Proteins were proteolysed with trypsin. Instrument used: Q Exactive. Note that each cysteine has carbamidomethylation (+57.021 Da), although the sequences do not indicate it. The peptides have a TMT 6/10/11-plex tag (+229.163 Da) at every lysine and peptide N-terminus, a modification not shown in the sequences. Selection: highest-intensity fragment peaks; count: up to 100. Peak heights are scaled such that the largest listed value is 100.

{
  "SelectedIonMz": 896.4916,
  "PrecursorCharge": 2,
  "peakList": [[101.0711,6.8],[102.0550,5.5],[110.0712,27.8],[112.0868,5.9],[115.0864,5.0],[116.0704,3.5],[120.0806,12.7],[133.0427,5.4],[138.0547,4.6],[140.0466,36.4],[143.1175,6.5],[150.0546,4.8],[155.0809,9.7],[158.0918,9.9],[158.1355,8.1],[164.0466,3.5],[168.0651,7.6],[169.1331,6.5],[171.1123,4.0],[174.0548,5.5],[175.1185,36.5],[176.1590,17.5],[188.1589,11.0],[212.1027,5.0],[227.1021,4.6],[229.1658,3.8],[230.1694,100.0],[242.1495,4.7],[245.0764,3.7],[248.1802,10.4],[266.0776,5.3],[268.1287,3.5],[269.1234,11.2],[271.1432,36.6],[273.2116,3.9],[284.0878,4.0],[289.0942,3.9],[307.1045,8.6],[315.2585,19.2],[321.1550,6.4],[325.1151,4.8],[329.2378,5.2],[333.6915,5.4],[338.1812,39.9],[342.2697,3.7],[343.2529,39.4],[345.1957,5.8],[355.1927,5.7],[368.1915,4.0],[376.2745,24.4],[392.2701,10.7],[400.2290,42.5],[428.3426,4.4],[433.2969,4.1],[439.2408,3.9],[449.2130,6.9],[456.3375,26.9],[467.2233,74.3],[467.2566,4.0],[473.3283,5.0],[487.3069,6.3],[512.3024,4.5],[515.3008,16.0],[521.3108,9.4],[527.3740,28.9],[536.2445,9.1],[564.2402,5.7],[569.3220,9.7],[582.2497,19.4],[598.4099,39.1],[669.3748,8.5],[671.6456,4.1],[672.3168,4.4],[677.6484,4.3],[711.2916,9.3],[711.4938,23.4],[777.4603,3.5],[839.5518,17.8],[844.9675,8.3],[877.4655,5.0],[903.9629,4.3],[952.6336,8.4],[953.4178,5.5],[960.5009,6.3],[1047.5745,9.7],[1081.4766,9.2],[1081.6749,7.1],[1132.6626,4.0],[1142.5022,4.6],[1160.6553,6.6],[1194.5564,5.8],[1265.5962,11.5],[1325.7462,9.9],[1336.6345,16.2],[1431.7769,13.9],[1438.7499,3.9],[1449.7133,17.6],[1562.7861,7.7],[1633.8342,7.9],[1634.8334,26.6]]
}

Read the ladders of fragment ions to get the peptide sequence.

Since the precursor at m/z 896.4916 has charge 2+, its neutral mass is 1790.969 Da.

y series, C-terminal end first, starting from the mass of water plus a proton (19.018):
y1 175.1185: +156.1007 = R
y2 338.1812: +163.0627 = Y
y3 467.2233: +129.0421 = E
y4 582.2497: +115.0264 = tentatively D
y5 711.2916: +129.0419 = E
y7 953.4178: +242.1262 = a gap consistent with E + L/I
y8 1081.4766: +128.0588 = Q
y9 1194.5564: +113.0798 = L/I
y10 1265.5962: +71.0398 = A
y11 1336.6345: +71.0383 = A
y12 1449.7133: +113.0788 = L/I
Gap from the last y ion to MH+: 342.26 = L/I with the terminal +229.16

b series read N-terminus first; origin at a proton (1.007):
b1 343.2529: +342.2456 = L/I with the terminal +229.16
b2 456.3375: +113.0846 = L/I
b3 527.3740: +71.0365 = A
b4 598.4099: +71.0359 = A
b5 711.4938: +113.0839 = L/I
b6 839.5518: +128.0580 = Q
b7 952.6336: +113.0818 = L/I
b8 1081.6749: +129.0413 = E
b10 1325.7462: +244.0713 = a gap consistent with D + E, or M(+15.99) + P
Taking water and the last b ion from MH+ leaves 448.22 = a gap, left open

Together the steps give LLAALQLEE[115.0264 Da]EYR, with each open stretch written as its mass. Any L could be I.

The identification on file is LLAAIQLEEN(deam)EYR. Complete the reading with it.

115.0264 Da is N(deam), whose residues add up to 115.027.
Whole peptide: calculated 1790.962 Da, measured 1790.969.

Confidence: 99%
Fragment matches: y1 at 175.1185; y2 at 338.1812; y3 at 467.2233; y4 at 582.2497; y5 at 711.2916; y7 at 953.4178; y8 at 1081.4766; y9 at 1194.5564; y10 at 1265.5962; y11 at 1336.6345; y12 at 1449.7133; b1 at 343.2529; b2 at 456.3375; b3 at 527.3740; b4 at 598.4099; b5 at 711.4938; b6 at 839.5518; b7 at 952.6336; b8 at 1081.6749; b10 at 1325.7462; y1-NH3 at 158.0918; y2-NH3 at 321.1550; y3-H2O at 449.2130; y4-H2O at 564.2402; a1 at 315.2585; a2 at 428.3426; int(IQ) at 242.1495; int(EN(deam)) at 245.0764; imm(Q) at 101.0711; imm(E) at 102.0550; imm(R-NH3) at 112.0868; whole tag at 230.1694